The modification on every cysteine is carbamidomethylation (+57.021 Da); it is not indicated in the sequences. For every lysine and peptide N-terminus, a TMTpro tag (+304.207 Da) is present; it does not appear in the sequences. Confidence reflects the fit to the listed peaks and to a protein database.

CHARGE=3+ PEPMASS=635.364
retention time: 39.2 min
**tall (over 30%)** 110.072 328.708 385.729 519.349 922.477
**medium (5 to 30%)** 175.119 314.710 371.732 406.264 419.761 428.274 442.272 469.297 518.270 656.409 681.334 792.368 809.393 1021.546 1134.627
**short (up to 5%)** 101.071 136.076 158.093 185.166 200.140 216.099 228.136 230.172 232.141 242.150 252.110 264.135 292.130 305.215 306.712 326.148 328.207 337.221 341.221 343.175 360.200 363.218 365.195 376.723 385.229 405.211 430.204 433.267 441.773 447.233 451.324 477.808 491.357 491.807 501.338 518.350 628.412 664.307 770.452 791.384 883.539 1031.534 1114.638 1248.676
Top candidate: TLHNLVIQYASQGR
Confidence in the match: very strong
Lower-ranked matches: none in contention
Bond coverage: 13 of 13
Observed mass: 1903.070 Da
Stretches of unproven order: none
Fragment annotation: 175.119 (y1) | 232.141 (y2) | 360.200 (y3) | 447.233 (y4) | 518.270 (y5) | 681.334 (y6) | 809.393 (y7) | 922.477 (y8) | 1021.546 (y9) | 1134.627 (y10) | 1248.676 (y11) | 406.264 (b1) | 519.349 (b2) | 656.409 (b3) | 328.708 (b3^2) | 770.452 (b4) | 385.729 (b4^2) | 883.539 (b5) | 442.272 (b5^2) | 491.807 (b6^2) | 158.093 (y1-NH3) | 343.175 (y3-NH3) | 430.204 (y4-NH3) | 664.307 (y6-NH3) | 791.384 (y7-H2O) | 792.368 (y7-NH3) | 501.338 (b2-H2O) | 376.723 (b4-H2O^2) | 433.267 (b5-H2O^2) | 491.357 (a2) | 628.412 (a3) | 200.140 (internal NL-CO) | 216.099 (internal SQ) | 228.136 (internal NL) | 242.150 (internal IQ) | 252.110 (internal HN) | 264.135 (internal QY-CO) | 292.130 (internal QY) | 341.221 (internal VIQ) | 365.195 (internal LHN) | 101.071 (immonium Q) | 110.072 (immonium H) | 136.076 (immonium Y) | 305.215 (tag ion)

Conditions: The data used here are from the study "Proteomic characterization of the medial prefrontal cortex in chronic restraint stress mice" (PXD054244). The sample material stems from Mus musculus. Sample details: material: medial prefrontal cortex. Proteins were subjected to digestion with trypsin. Run on Orbitrap Fusion Lumos.